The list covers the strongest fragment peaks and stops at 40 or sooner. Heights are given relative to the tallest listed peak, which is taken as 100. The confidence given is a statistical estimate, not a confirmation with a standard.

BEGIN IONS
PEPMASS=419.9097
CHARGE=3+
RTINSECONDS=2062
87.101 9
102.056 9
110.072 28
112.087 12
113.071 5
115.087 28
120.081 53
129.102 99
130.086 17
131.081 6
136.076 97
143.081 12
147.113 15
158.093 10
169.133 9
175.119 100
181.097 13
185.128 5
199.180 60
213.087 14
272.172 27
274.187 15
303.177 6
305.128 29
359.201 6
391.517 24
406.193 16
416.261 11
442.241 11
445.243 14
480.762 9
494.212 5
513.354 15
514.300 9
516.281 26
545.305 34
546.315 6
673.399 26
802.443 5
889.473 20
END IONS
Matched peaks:
immonium E 102.056
immonium R-NH3 112.087
y1-NH3+ 158.093
y1+ 175.119
a2+ 199.180
y2+ 303.177
y3+ 416.261
y7++ 445.243
y8++ 480.762
y9++ 516.281
y4+ 545.305
y5+ 673.399
y6+ 802.443
y7+ 889.473
Plausible peptides:
1. LIAASEKEIQR (confidence 0.99)
Modifications: none | Calculated monoisotopic mass: 1256.7089 Da | Precursor mass error: -1.3 ppm | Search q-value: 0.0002 | Neutral mass: 1256.707 Da

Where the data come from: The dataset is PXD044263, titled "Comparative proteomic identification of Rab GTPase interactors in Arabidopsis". Source organism: Arabidopsis thaliana. Conditions of this sample: strain: Col-0; material: roots; treatment: naphthyl acetic acid; dose: 5 µM; time: 3 days after treatment (17 days growth); medium: 0.3x Murashige and Skoog, 1% sucrose, liquid; extract: anti-GFP co-immunoprecipitation of crosslinked microsomes. Digestion was done with trypsin. The experiment used Q Exactive as its mass spectrometer.